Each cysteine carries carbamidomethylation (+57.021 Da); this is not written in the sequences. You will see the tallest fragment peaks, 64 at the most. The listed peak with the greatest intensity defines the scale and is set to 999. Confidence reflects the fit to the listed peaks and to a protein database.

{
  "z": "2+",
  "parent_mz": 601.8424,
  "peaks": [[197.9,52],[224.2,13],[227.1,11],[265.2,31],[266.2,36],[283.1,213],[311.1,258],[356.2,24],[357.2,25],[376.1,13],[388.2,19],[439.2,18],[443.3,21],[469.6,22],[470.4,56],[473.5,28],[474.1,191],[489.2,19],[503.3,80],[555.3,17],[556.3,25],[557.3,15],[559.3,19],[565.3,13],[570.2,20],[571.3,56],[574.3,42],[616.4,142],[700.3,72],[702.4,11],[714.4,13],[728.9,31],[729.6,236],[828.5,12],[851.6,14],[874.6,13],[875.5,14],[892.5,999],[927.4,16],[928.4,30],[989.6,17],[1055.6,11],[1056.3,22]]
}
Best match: [Delta:H(2)C(2)]-NGIYIIDLQK
Est. probability: 90%
Modifications: an acetaldehyde adduct on the N-terminus; Calculated monoisotopic mass: 1201.6707 Da; Intensity explained: 78%; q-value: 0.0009; Organism: Bacillus subtilis; Precursor neutral mass: 1201.670 Da; Order taken from the database: N1-G2, D7-L8
Fragment matches: 197.9 (b2); 283.1 (a3); 311.1 (b3); 356.2 (y6-H2O++); 474.1 (b4); 503.3 (y4); 616.4 (y5); 700.3 (b6); 729.6 (y6); 892.5 (y7); 928.4 (b8); 1056.3 (b9)

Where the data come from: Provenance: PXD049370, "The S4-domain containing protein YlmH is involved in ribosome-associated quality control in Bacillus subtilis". Source organism: Bacillus subtilis subsp. subtilis str. 168. Experimental condition: strain: 168; material: cells; medium: LB; extract: anti-FLAG affinity pull-down, in-gel tryptic digest. The proteins were cleaved with trypsin. Recorded on Q Exactive Plus. Fragments were measured at unit resolution, so match them within 0.5 m/z.